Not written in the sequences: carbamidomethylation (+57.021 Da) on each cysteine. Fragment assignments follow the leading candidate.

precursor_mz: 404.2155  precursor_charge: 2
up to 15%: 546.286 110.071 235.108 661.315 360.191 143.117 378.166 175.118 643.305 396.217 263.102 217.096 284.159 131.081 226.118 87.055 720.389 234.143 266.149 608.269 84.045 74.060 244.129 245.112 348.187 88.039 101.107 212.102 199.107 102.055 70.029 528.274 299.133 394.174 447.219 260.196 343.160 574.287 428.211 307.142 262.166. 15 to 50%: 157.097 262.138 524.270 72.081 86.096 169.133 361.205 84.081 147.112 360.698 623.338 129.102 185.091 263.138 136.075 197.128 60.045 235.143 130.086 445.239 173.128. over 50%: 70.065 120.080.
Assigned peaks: 70.065 = Imm-P, 157.097 = a2, 262.138 = y2, 524.270 = y4, 72.081 = Imm-V, 169.133 = int PV-CO, 361.205 = y3, 84.081 = Imm-K-NH3, 147.112 = y1, 360.698 = y6 2+, 623.338 = y5, 129.102 = y1-H2O, 185.091 = b2, 263.138 = int VY, 136.075 = Imm-Y, 197.128 = int PV, 60.045 = a1, 235.143 = int VY-CO, 130.086 = y1-NH3, 546.286 = b5, 661.315 = b6, 360.191 = int PVY, 378.166 = int YVD, 643.305 = b6-H2O, 284.159 = b3, 720.389 = y6, 266.149 = b3-H2O, 244.129 = y2-H2O, 245.112 = y2-NH3, 88.039 = Imm-D, 101.107 = Imm-K, 528.274 = b5-H2O, 447.219 = b4, 574.287 = int PVYVD
Peptide candidates:
#1 SPVYVDK (confidence 99%)
Modifications: none
Molecular formula: C37H58N8O12
Calculated monoisotopic mass: 806.4174 Da
Mass error: -1.2 ppm
Intensity explained: 73%
Bond coverage: 6 of 6
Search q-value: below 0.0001
Precursor neutral mass: 806.416 Da
Residues the ladder does not order: none

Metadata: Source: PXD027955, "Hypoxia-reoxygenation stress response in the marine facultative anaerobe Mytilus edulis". Source species: Mytilus edulis. Sample conditions: material: digestive gland mitochondria; extract: phosphoprotein enrichment; treatment: normoxic control. Digestion: trypsin. The data come from Q Exactive.